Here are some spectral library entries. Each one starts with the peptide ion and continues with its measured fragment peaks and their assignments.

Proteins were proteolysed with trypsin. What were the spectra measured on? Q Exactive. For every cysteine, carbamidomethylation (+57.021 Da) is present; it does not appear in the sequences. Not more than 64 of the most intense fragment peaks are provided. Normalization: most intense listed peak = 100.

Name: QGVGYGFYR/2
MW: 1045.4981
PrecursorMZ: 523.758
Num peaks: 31
101.072 16 a1
104.861 5
120.081 54 immonium F
129.102 14
136.076 100 immonium Y
140.082 27
158.092 15 a2
168.077 58 b2-H2O
174.566 5
175.119 49 y1
186.087 9 b2
193.097 20
206.092 11
225.646 6
240.134 26
268.129 36 b3-NH3
285.157 9 b3
321.155 36 y2-NH3
325.152 9 b4-NH3
338.183 7 y2
397.186 8
442.484 13
442.537 8
444.022 8
542.276 73 y4
614.928 8
705.329 15 y5
762.355 99 y6
861.419 18 y7
862.434 12
918.440 11 y8
Est. probability: 0.99

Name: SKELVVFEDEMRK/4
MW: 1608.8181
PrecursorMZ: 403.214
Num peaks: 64
103.055 5
110.072 3
112.087 2 immonium R-NH3
115.088 2
120.081 100 immonium F
129.103 20 y1-H2O
130.087 3 y1-NH3
136.076 3
147.113 4 y1
175.120 5
186.092 4
198.124 3 b2-H2O
199.181 8
201.124 6
203.103 7
216.135 10 b2
219.150 13 VF-CO internal
227.067 2 ED-H2O internal
227.176 3
240.135 2
243.135 3 EL internal
245.078 5 ED internal
247.146 2 VF internal
249.124 16 FE-CO internal
253.156 2
267.172 2
268.131 2
270.182 2
273.147 2 y4-H2O(2+)
277.119 5 FE internal
286.141 4
286.188 3 y2-NH3
303.215 2 y2
306.161 6
327.168 5 b3-H2O
345.178 8 b3
362.242 2
371.228 2 KEL internal
392.147 2 FED internal
399.225 11
429.272 5
430.268 2 a4
434.257 10 y3
435.204 5
440.253 2 b4-H2O
444.247 2
458.262 11 b4
464.231 4
484.314 4
498.297 2
529.339 7 a5
550.231 10
557.331 5 b5
563.301 11 y4
577.315 12
661.270 4
678.324 18 y5
679.311 8
690.401 3
745.335 3
789.358 15 y6-H2O
807.368 30 y6
826.345 3
954.440 18 y7
Est. probability: 0.99

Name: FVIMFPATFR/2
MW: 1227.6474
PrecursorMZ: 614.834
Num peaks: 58
104.054 2 immonium M
112.088 2 immonium R-NH3
115.087 1
116.071 1
120.082 100 immonium F
129.103 1
141.102 3 PA-CO internal
158.093 3 y1-NH3
169.098 6 PA internal
169.134 11
175.120 14 y1
185.166 3 VI-CO internal
205.102 4
206.101 1
213.161 3 VI internal
217.137 19 IM-CO internal
219.150 78 a2
221.130 5 TF-CO internal
245.132 13 IM internal
247.145 54 b2
249.125 3 TF internal
251.122 6 MF-CO internal
252.135 5 PAT-H2O internal
262.156 1
270.146 9 PAT internal
279.117 5 MF internal
295.146 2
305.162 5 y2-NH3
315.208 2
316.167 2 FPA internal
322.189 4 y2
349.192 1
360.230 11 b3
373.190 1
389.218 2
392.202 2 IMF internal
399.205 4
406.212 4 y3-NH3
417.214 3 FPAT internal
423.237 3 y3
426.186 3
434.241 2
494.274 6 y4
531.293 4
556.290 1
573.318 1 y5-H2O
574.300 15 y5-NH3
591.327 69 y5
720.388 1 y6-H2O
721.370 7 y6-NH3
738.395 38 y6
825.420 1
852.426 1
869.439 53 y7
938.489 3
965.504 1 y8-NH3
982.521 59 y8
1081.585 1 y9
Est. probability: 0.99